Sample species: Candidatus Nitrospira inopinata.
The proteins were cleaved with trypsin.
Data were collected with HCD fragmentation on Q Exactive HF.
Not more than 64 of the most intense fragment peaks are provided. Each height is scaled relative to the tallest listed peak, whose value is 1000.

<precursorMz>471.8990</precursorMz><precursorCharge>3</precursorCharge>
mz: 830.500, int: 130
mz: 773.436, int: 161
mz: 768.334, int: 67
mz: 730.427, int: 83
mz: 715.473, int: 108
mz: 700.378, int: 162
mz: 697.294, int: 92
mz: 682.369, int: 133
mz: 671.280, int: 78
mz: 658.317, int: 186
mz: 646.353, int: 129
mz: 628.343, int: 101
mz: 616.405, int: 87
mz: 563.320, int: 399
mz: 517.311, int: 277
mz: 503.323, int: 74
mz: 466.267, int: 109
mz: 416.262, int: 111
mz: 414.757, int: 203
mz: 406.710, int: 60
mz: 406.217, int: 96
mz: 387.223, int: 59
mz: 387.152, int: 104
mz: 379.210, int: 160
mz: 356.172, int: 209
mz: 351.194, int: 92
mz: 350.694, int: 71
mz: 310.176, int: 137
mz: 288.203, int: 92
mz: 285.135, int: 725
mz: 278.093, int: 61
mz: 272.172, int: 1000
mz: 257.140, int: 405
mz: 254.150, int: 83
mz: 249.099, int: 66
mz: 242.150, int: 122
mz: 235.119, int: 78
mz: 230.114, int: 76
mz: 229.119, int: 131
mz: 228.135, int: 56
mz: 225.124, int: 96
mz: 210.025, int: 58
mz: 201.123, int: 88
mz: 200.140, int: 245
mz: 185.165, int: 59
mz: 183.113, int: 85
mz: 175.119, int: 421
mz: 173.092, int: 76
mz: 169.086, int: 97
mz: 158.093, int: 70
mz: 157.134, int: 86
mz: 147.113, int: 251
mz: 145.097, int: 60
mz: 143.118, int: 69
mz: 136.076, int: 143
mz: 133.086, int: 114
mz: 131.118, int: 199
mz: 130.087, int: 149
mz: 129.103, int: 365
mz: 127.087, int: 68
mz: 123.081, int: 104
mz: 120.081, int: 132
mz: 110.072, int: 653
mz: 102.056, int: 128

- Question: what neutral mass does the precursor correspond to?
  With 1.00728 as the proton mass, (m/z − 1.00728) × 3 = 1412.675 Da.

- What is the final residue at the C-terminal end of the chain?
  Arginine, R.

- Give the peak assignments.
  - 175.119: y1
- 288.203: y2
- 416.262: y3
- 517.311: y4
- 646.353: y5
- 285.135: b2
- 356.172: b3
- 697.294: b6
- 768.334: b7
- 158.093: y1-NH3
- 628.343: y5-H2O
- 257.140: a2
- 102.056: Imm-E
- 110.072: Imm-H
- 120.081: Imm-F

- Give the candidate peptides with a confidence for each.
  FHAPEDAETQLR, 0.99

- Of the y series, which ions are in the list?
  y1, y2, y3, y4 and y5.

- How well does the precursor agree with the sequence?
  With a calculated m/z of 471.8968, the error comes to +4.8 ppm.

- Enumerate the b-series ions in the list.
  b2, b3, b6 and b7.